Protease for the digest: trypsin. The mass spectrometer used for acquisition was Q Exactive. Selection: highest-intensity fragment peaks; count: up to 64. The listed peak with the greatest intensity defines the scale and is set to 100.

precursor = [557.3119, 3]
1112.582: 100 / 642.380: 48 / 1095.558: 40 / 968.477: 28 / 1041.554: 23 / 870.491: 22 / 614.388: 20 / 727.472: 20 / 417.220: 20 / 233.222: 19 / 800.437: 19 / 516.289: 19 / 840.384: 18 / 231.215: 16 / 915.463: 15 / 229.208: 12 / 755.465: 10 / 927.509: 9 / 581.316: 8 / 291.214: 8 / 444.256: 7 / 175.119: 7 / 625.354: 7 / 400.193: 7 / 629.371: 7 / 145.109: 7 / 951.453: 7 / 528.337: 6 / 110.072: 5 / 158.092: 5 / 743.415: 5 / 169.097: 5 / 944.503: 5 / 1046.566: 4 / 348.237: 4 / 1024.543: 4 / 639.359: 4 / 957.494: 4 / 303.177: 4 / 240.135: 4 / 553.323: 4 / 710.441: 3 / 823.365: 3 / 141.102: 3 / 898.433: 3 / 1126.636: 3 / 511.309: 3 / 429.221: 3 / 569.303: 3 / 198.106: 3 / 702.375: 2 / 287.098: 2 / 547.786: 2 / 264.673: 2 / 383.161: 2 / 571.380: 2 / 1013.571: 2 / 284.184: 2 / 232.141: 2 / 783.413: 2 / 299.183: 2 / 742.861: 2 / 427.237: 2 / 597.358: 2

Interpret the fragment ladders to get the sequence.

The neutral mass is 1668.914 Da for the 3+ precursor at m/z 557.3119.

From a start of water plus a proton (19.018), the y ions read from the C-terminal end:
y1 175.119: +156.101 = R
y2 232.141: +57.022 = G
y3 303.177: +71.036 = A
y4 417.220: +114.043 = N
y5 516.289: +99.069 = V
y6 629.371: +113.082 = L/I
y7 743.415: +114.044 = N
y8 800.437: +57.022 = G
y9 915.463: +115.026 = a gap consistent with D
Gap between the last y ion and the whole peptide (MH+): 754.46 = a stretch of undetermined residues

b series (read from the N-terminus; start 1.007, a proton):
b? 528.337: +527.330 = a stretch of undetermined residues
b? 642.380: +114.043 = N
b? 755.465: +113.085 = L/I
b? 870.491: +115.026 = a gap consistent with D
b? 927.509: +57.018 = G
b? 1041.554: +114.045 = N

The steps fix [527.330]NL[115.026]GNLVNAGR, where a mass stands for residues that they leave open. Read L as L or I.

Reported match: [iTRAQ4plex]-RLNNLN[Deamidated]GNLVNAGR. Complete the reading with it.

Gap 527.330 -> [iTRAQ4plex]-RLN (527.330)
Gap 115.026 -> N[Deamidated] (115.027)
Whole peptide: calculated 1668.914 Da, measured 1668.914.

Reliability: 99%
Matched peaks:
175.119 → y1
232.141 → y2
303.177 → y3
417.220 → y4
516.289 → y5
629.371 → y6
743.415 → y7
800.437 → y8
915.463 → y9
528.337 → b3
264.673 → b3^2
642.380 → b4
755.465 → b5
870.491 → b6
927.509 → b7
1041.554 → b8
158.092 → y1-17
400.193 → y4-17
783.413 → y8-17
898.433 → y9-17
511.309 → b3-17
625.354 → b4-17
427.237 → b6-17^2
614.388 → a4
727.472 → a5
287.098 → int. N[Deamidated]GN
145.109 → intact tag